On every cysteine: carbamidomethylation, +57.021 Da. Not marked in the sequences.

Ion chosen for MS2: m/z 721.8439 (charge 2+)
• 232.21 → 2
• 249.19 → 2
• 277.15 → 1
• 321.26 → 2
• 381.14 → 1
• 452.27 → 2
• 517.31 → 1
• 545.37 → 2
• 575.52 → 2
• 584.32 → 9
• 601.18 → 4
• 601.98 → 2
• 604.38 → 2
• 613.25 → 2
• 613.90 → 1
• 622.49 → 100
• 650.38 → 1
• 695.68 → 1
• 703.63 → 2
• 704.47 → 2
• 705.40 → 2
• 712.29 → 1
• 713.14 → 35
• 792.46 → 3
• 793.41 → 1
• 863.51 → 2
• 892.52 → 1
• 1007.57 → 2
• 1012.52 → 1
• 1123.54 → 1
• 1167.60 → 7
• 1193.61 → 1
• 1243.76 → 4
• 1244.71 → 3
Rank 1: QAPGPEASTSGLDGR, 0.99
PTMs: none | Calculated monoisotopic mass: 1441.6797 Da | Precursor error: -4.5 ppm | Bonds covered: 7 of 14 | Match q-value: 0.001 | Residues the ladder does not order: Q1-A2, P3-G4, P5-E6, S8-T9, G11-D13, G14-R15
Ions assigned: y2 = 232.21, y5 = 517.31, y6 = 604.38, y8 = 792.46, y9 = 863.51, y11(2+) = 545.37, y13 = 1243.76, y13(2+) = 622.49, b13-18 = 1193.61, prec-18(2+) = 713.14, y8 M+1 = 793.41, y13 M+1 = 1244.71

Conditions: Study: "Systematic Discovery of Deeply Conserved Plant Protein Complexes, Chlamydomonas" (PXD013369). Material from Chlamydomonas reinhardtii was analysed. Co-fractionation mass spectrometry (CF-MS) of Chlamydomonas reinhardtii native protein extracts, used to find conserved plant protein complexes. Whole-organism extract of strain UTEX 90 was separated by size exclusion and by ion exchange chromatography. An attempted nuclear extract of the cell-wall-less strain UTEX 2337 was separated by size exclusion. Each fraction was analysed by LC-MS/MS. Conditions of this sample: run type: fraction series; strain: UTEX 2337 (cell wall-less); material: whole cells; extract: nuclear extract (CelLytic PN kit); method: size exclusion fractionation (BioSep-SEC-s4000), Orbitrap Fusion; fraction: 34. Protein digestion was performed with trypsin. Expect fragment mass errors of up to 0.5 m/z.